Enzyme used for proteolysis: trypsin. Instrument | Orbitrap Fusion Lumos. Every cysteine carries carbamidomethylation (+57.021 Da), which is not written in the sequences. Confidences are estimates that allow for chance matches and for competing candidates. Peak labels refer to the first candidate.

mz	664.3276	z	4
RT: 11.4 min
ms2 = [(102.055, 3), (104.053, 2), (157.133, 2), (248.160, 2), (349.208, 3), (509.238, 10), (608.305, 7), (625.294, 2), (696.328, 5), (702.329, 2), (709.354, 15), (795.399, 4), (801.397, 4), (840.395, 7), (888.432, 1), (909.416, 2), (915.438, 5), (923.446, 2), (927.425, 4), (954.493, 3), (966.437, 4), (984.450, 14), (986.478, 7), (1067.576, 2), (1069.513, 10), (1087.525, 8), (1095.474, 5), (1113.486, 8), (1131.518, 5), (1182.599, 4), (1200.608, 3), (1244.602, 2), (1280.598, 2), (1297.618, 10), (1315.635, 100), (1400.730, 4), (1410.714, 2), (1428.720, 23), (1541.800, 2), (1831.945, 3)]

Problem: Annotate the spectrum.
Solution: 248.160 [y2 +TK]; 349.208 [y3 +T]; 509.238 [y4 +C]; 608.305 [y5 +V]; 709.354 [y6 +T]; 840.395 [y7 +M]; 927.425 [y8 +S]; 984.450 [y9 +G]; 1113.486 [y10 +E]; 702.329 [b6]; 801.397 [b7 +V]; 915.438 [b8 +N]; 986.478 [b9 +A]; 1087.525 [b10 +T]; 1200.608 [b11 +L]; 1315.635 [b12 +D]; 1428.720 [b13 +L]; 1541.800 [b14 +I]; 909.416 [y8-H2O]; 966.437 [y9-H2O]; 1095.474 [y10-H2O]; 1069.513 [b10-H2O]; 1182.599 [b11-H2O]; 1297.618 [b12-H2O]; 1410.714 [b13-H2O]; 157.133 [a2]; 1400.730 [a13]; 102.055 [imm E]; 104.053 [imm M]

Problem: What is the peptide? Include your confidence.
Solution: ALNEHHVNATLDLIEGSMTVCTTK (0.99)

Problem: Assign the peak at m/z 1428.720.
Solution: That's b13 at m/z 1428.720, in other words the first 13 residues (ALNEHHVNATLDL), charge 1+.

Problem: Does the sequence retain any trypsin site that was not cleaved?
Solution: No missed cleavages.

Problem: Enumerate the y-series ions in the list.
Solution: y2, y3, y4, y5, y6, y7, y8, y9 and y10.

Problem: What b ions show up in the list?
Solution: b6, b7, b8, b9, b10, b11, b12, b13 and b14.